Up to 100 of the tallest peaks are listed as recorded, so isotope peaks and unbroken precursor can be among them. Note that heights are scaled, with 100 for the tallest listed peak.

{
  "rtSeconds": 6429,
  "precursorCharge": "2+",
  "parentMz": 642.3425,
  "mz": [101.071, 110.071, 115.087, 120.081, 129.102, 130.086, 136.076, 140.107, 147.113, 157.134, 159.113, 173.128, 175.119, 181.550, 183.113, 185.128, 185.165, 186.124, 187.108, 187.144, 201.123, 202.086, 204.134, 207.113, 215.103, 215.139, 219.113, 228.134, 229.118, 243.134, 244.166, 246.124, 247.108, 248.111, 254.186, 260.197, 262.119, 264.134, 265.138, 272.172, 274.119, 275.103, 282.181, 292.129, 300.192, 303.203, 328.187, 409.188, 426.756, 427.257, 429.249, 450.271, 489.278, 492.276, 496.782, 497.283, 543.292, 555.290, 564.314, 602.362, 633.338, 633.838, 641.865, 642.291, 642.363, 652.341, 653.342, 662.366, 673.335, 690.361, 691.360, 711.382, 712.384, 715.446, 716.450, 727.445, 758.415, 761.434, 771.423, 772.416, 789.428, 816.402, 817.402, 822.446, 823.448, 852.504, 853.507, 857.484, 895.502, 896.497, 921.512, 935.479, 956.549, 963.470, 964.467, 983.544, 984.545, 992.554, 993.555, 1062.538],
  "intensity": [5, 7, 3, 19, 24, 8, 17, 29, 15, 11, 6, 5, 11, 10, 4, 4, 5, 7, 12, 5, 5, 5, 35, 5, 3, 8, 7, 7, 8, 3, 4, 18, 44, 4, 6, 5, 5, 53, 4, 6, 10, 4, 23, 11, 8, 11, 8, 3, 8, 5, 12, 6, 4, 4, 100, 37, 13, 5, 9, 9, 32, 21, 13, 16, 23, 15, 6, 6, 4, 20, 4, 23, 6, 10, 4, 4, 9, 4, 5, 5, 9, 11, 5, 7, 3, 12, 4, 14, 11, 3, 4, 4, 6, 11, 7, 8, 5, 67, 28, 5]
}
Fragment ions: 147.113 is y1 +K, 204.134 is y2 +G, 303.203 is y3 +V, 450.271 is y4 +F, 564.314 is y5 +N, 711.382 is y6 +F, 895.502 is y7 +K(prop), 992.554 is y8 +P, 496.782 is y8^2+, 292.129 is b2 +QY, 129.102 is y1-H2O, 130.086 is y1-NH3, 186.124 is y2-H2O, 187.108 is y2-NH3, 274.119 is b2-H2O, 275.103 is b2-NH3, 555.290 is b4-H2O, 816.402 is b6-H2O, 963.470 is b7-H2O, 1062.538 is b8-H2O, 101.071 is a1, 264.134 is a2, 633.338 is precursor-H2O^2+, 254.186 is PK(prop)-CO internal, 262.119 is FN internal, 282.181 is PK(prop) internal, 409.188 is FNF internal, 429.249 is PK(prop)F internal, 543.292 is PK(prop)FN internal, 690.361 is PK(prop)FNF internal, 789.428 is PK(prop)FNFV internal, 120.081 is Imm-F, 136.076 is Imm-Y, 265.138 is a2 13C, 497.283 is y8^2+ 13C, 633.838 is precursor-H2O^2+ 13C, 691.360 is PK(prop)FNF internal 13C, 712.384 is y6 13C, 817.402 is b6-H2O 13C, 896.497 is y7 13C, 964.467 is b7-H2O 13C, 993.555 is y8 13C
Suggested sequence: QYPK(prop)FNFVGK [very likely]
Modifications: propionylation on K4
Calculated mass: 1282.6710 Da
Precursor error: -0.4 ppm
Explained intensity: 60%
Bond coverage: 8 of 9
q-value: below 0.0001

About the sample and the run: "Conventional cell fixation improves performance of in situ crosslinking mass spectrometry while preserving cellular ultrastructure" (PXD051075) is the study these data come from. Species listed for the study: Escherichia coli and Homo sapiens. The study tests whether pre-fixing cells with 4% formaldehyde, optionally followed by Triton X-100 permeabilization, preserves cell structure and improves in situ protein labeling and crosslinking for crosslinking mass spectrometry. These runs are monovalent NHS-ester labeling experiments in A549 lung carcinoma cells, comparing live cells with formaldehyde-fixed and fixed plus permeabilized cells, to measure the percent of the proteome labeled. Sample conditions: strain: A549; material: cells; treatment: 4% formaldehyde fixation; dose: 1 mM labeling reagent; time: 30 min labeling; medium: Ham's F-12K with 10% FBS. The proteins had been digested by trypsin. Spectra from Orbitrap Eclipse, fragmentation method HCD.